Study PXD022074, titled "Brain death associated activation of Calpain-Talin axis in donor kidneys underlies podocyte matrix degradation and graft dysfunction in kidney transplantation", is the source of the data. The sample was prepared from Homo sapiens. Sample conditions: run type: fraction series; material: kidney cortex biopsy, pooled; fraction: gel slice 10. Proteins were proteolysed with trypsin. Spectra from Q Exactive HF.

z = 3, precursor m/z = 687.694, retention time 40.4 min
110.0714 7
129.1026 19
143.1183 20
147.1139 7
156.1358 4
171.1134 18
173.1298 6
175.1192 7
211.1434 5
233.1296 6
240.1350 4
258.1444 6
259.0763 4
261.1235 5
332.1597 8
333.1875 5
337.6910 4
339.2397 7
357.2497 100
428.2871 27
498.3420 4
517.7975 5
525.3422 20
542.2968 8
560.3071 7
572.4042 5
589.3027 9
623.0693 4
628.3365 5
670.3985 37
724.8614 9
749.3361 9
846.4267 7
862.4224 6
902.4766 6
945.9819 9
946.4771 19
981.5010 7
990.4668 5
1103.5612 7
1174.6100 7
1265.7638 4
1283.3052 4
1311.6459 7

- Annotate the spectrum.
  175.1192 (y1+ +R); 333.1875 (y3+ +TG); 589.3027 (y5+ +QQ); 749.3361 (y6+ +C[Carbamidomethyl]); 862.4224 (y7+ +L); 990.4668 (y8+ +Q); 1103.5612 (y9+ +L); 1174.6100 (y10+ +A); 1311.6459 (y11+ +H); 724.8614 (y12++ +H); 902.4766 (y15++ +LLE); 945.9819 (y16++ +S); 981.5010 (y17++ +A); 171.1134 (b2+ +VA); 258.1444 (b3+ +S); 240.1350 (b3-H2O+); 143.1183 (a2+); 110.0714 (imm. H); 946.4771 (y16++ 13C)

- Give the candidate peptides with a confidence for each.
  VASLLEHHALQLC[Carbamidomethyl]QQTGR
Probability: 0.99
Other contenders: none in contention

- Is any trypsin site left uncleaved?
  Zero missed sites.

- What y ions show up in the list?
  y1, y3, y5, y6, y7, y8, y9, y10, y11, y12, y15, y16 and y17.